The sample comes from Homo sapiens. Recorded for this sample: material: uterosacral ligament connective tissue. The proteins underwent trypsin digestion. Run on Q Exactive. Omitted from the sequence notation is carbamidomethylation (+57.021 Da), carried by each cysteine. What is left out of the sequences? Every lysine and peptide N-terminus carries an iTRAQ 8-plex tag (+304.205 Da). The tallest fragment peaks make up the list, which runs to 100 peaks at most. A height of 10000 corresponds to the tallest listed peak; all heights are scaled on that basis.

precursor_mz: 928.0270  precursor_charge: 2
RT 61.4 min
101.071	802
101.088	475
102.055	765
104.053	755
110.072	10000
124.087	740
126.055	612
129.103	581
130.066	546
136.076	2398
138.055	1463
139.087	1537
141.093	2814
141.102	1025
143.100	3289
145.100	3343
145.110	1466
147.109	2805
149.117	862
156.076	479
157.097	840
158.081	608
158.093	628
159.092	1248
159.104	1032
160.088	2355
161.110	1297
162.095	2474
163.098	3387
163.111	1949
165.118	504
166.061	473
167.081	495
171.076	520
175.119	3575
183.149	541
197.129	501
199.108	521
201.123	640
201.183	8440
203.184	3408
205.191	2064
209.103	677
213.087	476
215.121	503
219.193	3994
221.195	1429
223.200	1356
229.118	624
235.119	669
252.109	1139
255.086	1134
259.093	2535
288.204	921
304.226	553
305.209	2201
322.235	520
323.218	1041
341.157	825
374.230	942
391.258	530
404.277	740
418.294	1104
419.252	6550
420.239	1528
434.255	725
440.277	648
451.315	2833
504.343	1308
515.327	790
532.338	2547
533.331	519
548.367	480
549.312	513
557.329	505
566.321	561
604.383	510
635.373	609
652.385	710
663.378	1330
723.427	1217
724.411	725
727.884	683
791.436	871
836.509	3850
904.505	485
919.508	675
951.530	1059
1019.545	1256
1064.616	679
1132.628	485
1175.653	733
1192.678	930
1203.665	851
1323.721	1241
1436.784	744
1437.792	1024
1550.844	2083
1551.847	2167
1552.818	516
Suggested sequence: NLMQLN(deam)LAHNILR (99%)
Mods: deamidation on N6 | Formula: C74[13C]7H139N24[15N]O22S | Theoretical neutral mass: 1854.0452 Da | Mass error: -3.1 ppm | Explained intensity: 38% | Bond coverage: 12 of 12 | Protein match: Prolargin (PRELP, P51888) | Position in protein: 222-234 | Precursor neutral mass: 1854.039 Da | Order not fixed by the main ion series: none
Labelled peaks: [(175.119, "y(1)"), (288.204, "y(2)"), (515.327, "y(4)"), (652.385, "y(5)"), (723.427, "y(6)"), (836.509, "y(7)"), (951.530, "y(8)"), (1064.616, "y(9)"), (1192.678, "y(10)"), (1323.721, "y(11)"), (1436.784, "y(12)"), (419.252, "b(1)"), (532.338, "b(2)"), (663.378, "b(3)"), (791.436, "b(4)"), (904.505, "b(5)"), (1019.545, "b(6)"), (1132.628, "b(7)"), (1203.665, "b(8)"), (727.884, "b(10)^2"), (158.093, "y(1)-NH3"), (1175.653, "y(10)-NH3"), (1550.844, "b(11)-NH3"), (391.258, "a(1)"), (504.343, "a(2)"), (635.373, "a(3)"), (919.508, "p-NH3^2"), (101.071, "imm Q"), (104.053, "imm M"), (110.072, "imm H"), (305.209, "cleaved tag"), (1437.792, "y(12) M+1"), (1551.847, "b(11)-NH3 M+1")]